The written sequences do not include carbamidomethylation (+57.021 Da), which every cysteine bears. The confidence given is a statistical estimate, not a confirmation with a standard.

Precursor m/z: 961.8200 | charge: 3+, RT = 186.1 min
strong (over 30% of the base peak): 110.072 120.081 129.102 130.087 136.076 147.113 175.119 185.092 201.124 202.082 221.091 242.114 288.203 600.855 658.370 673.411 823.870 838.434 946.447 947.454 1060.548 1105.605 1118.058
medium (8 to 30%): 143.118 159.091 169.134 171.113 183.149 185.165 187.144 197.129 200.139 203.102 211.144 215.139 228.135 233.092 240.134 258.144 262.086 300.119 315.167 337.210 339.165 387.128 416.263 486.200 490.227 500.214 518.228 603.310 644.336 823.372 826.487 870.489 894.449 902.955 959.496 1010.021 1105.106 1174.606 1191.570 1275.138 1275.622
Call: YGISNIDTTIEGTSDDLTVVDAASLRR via the M+1 peak - 90%
Elemental formula: C121H200N34O47
Order not fixed by the main ion series: Y1-G2, S4-N5, G12-D15, L17-D21, A22-R26
Explained peaks: imm. Y = 136.076, y1 = 175.119, b2 = 221.091, GIS-H2O internal = 240.134, GIS internal = 258.144, ISN internal = 315.167, y6++ = 337.210, b5-NH3 = 518.228, y11++ = 600.855, y12++ = 658.370, y6 = 673.411, y16++ = 838.434, y17-NH3++ = 894.449, y17++ = 902.955, b9-H2O = 947.454, y18++ = 959.496, y19++ = 1010.021, y20++ = 1060.548, y21++ = 1118.058, y22++ = 1174.606, y24++ = 1275.138

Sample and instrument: The sample is from Homo sapiens. Sample details: material: primary fibroblasts; treatment: untreated control; extract: cytoplasmic fraction; method: LC-MS/MS data-dependent, Q Exactive, label-free. The proteins were cleaved with trypsin. Peptides were fragmented with HCD.